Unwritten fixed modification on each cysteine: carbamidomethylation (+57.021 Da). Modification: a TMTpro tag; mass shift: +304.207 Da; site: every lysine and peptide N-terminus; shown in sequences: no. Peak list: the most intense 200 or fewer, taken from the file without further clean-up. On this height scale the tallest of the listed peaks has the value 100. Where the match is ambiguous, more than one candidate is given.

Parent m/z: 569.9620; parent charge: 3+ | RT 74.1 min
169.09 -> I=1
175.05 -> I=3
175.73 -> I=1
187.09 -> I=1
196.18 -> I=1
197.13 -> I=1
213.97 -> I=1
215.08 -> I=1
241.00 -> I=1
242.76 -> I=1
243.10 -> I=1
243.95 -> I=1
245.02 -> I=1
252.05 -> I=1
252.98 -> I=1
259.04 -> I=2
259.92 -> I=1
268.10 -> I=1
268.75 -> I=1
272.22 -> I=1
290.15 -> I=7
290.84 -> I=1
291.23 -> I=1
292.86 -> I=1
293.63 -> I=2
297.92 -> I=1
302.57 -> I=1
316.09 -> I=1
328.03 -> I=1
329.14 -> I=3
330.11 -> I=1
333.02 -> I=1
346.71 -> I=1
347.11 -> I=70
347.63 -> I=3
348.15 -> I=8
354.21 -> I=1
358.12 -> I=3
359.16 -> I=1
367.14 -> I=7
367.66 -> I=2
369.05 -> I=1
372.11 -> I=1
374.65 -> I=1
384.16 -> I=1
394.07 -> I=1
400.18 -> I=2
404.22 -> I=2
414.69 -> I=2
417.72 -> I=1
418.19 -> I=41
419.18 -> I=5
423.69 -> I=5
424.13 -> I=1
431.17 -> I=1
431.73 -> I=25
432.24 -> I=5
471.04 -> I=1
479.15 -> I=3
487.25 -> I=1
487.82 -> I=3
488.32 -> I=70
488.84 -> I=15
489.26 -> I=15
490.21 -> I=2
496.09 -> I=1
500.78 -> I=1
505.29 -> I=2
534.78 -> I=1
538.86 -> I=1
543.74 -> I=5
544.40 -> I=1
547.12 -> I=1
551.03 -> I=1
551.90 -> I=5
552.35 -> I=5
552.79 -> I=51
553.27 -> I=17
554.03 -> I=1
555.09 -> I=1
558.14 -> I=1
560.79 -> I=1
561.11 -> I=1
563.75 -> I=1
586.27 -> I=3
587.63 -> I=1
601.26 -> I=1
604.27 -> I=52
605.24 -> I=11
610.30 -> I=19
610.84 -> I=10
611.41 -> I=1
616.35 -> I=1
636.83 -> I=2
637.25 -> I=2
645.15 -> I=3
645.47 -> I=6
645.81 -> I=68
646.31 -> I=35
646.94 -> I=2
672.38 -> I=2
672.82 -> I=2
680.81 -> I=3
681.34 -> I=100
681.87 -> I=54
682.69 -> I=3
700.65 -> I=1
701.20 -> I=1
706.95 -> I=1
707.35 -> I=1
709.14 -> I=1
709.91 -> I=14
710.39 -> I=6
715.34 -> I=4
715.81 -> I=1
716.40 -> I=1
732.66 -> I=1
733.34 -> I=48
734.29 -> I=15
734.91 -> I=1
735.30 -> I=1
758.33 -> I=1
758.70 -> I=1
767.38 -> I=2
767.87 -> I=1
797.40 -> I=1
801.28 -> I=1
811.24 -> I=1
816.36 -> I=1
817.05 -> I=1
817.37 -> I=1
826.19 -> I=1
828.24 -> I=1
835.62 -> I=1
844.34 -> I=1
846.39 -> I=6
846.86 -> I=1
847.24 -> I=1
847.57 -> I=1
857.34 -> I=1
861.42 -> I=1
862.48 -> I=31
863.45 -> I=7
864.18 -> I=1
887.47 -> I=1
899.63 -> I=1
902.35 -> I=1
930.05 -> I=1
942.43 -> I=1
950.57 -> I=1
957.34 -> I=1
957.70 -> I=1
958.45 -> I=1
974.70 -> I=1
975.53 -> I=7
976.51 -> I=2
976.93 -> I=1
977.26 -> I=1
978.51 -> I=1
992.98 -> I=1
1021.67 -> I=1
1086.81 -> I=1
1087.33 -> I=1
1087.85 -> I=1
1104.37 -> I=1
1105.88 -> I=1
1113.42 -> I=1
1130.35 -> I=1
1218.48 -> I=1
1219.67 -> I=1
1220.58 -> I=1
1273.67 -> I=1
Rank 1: VTVEELEDAAGDR, 0.99
Formula: C65[13C]7H119N17[15N]2O28 | Theoretical neutral mass: 1706.8647 Da | Mass error: -0.3 ppm | Matched intensity: 71% | Bonds covered: 9 of 12 | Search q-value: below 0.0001 | Protein match: Protein translocase subunit SecA (secA, A0A291Q9L4)
Ions assigned: 175.05 is y1; 290.15 is y2; 329.14 is y3-H2O; 347.11 is y3; 358.12 is y7-H2O++; 367.14 is y7++; 404.22 is b1; 418.19 is y4; 419.18 is y4 isotope; 423.69 is y8++; 431.73 is b5++; 488.32 is y9++ or b6++; 489.26 is y5; 490.21 is y5 isotope; 552.79 is y10++ or b7++; 604.27 is y6; 605.24 is y6 isotope; 610.30 is b8++; 636.83 is b9-H2O++; 645.81 is b9++; 681.34 is b10++; 709.91 is b11++; 733.34 is y7; 734.29 is y7 isotope; 846.39 is y8; 862.48 is b5; 863.45 is b5 isotope

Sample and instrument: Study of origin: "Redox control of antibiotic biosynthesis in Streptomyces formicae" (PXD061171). This one is from Streptomyces formicae. Recorded for this sample: material: whole-cell biomass; medium: SFM agar; time: 5 days growth. The proteins had been digested by trypsin. The spectra come from Orbitrap Eclipse, and fragmentation was by CID. Fragment masses are of low resolution, good to about 0.5 m/z.